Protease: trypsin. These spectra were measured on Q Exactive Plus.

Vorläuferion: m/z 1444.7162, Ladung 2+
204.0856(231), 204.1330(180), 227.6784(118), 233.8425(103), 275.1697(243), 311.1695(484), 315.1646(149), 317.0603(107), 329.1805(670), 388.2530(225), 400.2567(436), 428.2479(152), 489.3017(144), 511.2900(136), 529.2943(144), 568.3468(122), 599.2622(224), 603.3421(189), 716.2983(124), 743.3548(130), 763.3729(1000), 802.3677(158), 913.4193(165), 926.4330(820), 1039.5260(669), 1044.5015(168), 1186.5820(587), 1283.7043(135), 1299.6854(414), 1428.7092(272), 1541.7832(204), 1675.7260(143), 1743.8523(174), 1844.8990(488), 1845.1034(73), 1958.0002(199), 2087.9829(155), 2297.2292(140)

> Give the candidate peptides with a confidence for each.
LTNVTDGTEITDSLELFLYC[Carbamidomethyl]NTIAGK
ID confidence: 99%

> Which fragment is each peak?
y2 at 204.1330, y3 at 275.1697, y4 at 388.2530, y5 at 489.3017, y6 at 603.3421, y7 at 763.3729, y8 at 926.4330, y9 at 1039.5260, y10 at 1186.5820, y12 at 1428.7092, y13 at 1541.7832, y15 at 1743.8523, y16 at 1844.8990, b3 at 329.1805, b4 at 428.2479, b5 at 529.2943, b3-H2O at 311.1695, b5-H2O at 511.2900, b9-H2O at 913.4193, TNV internal at 315.1646

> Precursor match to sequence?
Error +0.6 ppm vs. calculated m/z 1444.7153.

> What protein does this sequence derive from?
Argininosuccinate synthase (PTTT1_LOCUS7083, A0A8J9SPG7), residues 237 to 262.